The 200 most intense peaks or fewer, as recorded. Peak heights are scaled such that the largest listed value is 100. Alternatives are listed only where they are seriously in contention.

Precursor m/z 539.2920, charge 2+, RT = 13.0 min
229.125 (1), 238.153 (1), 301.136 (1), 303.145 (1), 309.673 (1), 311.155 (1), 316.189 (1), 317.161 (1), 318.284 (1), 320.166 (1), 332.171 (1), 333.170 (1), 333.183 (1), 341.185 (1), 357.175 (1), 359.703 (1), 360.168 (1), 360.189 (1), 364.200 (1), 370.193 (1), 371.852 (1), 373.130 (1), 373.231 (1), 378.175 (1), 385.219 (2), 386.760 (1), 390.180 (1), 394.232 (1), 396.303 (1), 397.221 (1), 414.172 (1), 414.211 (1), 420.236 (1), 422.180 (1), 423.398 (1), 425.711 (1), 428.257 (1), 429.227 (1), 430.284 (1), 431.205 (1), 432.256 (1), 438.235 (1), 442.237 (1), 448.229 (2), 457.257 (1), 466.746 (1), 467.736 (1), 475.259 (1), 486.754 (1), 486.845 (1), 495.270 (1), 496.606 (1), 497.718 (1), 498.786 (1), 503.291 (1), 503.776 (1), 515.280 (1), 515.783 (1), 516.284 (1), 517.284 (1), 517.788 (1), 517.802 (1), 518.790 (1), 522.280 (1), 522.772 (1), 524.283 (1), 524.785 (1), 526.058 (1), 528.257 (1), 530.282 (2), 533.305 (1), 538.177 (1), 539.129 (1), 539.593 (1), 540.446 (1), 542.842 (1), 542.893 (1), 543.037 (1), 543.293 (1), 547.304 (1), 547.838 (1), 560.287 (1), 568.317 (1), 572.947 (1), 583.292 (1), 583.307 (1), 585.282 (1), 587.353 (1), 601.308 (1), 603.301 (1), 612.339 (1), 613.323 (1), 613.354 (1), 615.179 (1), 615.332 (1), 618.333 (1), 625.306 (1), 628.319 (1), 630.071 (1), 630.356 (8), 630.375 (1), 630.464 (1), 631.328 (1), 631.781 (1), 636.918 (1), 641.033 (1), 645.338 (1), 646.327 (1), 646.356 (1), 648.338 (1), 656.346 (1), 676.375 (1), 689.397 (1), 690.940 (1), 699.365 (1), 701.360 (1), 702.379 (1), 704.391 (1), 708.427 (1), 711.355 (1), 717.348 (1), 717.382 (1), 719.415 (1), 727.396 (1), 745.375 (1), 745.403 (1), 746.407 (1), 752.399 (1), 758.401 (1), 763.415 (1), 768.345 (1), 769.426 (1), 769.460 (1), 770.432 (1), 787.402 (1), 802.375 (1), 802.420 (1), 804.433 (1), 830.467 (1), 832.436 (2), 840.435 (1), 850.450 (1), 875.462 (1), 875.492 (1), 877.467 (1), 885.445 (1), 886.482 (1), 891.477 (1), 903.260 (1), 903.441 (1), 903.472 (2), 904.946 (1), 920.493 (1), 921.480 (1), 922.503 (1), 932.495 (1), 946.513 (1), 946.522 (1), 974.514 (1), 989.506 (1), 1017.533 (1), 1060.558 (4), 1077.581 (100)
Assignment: AGYRPTVSAR, good, 90%
Monoisotopic mass: 1076.5727 Da
Mass error: -3.0 ppm
Explained intensity: 82%
Bond coverage: 8 of 9
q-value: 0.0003
Source protein: Type I secretion outer membrane protein rsaFb (rsaFb, A0A0H3C7S5)
Residues: 273-282
Species: Caulobacter vibrioides
Observed mass: 1076.569 Da
Stretches of unproven order: Y3-R4
Fragment ions: 229.125 [y2-NH3] | 333.183 [y3] | 364.200 [b7-H2O++] | 385.219 [y7-NH3++] | 420.236 [a4] | 431.205 [b4-NH3] | 432.256 [y4] | 448.229 [b4] | 466.746 [y8-NH3++] | 475.259 [y8++] | 495.270 [y9-NH3++] | 503.776 [y9++] | 516.284 [y5-NH3] | 528.257 [b5-NH3] | 530.282 [parent-H2O++] | 533.305 [y5] | 612.339 [y6-H2O] | 613.323 [y6-NH3] | 618.333 [a6] | 628.319 [b6-H2O] | 630.356 [y6] | 646.327 [b6] | 727.396 [b7-H2O] | 745.403 [b7] | 746.407 [b7 iso1] | 769.426 [y7-NH3] | 804.433 [a8] | 832.436 [b8] | 885.445 [b9-H2O] | 903.472 [b9] | 932.495 [y8-NH3] | 989.506 [y9-NH3] | 1077.581 [parent]

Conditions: Taxon: Caulobacter vibrioides NA1000. Experimental condition: strain: NA1000; medium: PYE. The digestion used trypsin. Instrument of acquisition: timsTOF Pro.